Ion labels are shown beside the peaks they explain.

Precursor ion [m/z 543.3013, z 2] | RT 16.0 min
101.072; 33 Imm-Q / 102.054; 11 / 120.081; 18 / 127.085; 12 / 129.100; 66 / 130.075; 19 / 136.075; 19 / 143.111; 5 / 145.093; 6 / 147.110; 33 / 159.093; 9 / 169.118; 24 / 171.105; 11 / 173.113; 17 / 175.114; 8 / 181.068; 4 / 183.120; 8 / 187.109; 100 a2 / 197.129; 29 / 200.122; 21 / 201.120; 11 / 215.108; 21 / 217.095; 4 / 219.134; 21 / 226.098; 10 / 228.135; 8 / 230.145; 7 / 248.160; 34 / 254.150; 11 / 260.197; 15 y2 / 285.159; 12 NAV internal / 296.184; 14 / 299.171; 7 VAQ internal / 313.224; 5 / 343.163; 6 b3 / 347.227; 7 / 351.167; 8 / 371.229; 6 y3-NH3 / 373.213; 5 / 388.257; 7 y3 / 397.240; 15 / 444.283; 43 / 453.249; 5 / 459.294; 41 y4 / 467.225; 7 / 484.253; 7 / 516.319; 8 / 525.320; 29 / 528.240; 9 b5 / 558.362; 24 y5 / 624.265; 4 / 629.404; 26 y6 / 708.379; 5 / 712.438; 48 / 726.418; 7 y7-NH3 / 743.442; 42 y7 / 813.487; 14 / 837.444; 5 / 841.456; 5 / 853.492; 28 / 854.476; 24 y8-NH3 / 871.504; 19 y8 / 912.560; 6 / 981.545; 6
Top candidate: DVQNAVAQIK
Probability: 99%
Other possibilities: none
Mods: none
Error: +0.3 ppm
Bond coverage: 7 of 9
Precursor neutral mass: 1084.588 Da

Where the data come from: Digestion enzyme: trypsin.